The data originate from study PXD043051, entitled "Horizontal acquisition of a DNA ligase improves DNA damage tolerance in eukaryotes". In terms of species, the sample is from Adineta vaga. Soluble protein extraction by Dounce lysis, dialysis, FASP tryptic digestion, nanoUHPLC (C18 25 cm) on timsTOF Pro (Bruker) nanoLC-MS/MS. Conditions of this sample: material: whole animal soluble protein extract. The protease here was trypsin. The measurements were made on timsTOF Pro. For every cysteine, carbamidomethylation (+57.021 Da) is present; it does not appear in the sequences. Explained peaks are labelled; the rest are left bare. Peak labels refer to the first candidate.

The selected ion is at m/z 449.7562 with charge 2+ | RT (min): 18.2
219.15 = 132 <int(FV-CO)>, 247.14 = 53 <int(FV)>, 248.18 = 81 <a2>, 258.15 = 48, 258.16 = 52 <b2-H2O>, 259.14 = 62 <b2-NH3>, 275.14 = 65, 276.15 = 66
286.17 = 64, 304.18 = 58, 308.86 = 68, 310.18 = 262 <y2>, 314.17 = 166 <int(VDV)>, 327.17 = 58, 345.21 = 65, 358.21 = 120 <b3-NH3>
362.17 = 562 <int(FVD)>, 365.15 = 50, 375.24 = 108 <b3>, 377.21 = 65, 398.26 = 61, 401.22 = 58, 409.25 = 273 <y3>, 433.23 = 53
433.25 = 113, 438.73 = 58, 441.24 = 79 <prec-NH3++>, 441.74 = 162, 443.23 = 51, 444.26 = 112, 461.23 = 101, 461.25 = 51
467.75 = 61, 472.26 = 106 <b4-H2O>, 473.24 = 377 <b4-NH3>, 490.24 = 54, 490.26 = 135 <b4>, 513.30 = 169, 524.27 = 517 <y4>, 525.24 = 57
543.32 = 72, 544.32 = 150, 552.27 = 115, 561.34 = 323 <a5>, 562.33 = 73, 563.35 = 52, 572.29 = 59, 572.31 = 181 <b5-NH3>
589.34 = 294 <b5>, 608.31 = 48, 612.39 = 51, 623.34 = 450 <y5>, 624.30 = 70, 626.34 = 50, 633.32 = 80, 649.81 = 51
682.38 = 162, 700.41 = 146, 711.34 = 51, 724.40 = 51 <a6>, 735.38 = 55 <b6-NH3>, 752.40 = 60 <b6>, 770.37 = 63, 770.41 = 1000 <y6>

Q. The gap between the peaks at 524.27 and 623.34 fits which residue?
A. Observed difference: 99.07. Matching residue: valine (V). Residue mass: 99.07.

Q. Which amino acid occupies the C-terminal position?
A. Lysine, written K.

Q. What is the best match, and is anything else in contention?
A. KFVDVYK
Est. probability: 0.99
Lower-ranked matches: none

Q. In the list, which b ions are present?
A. b3, b4, b5 and b6.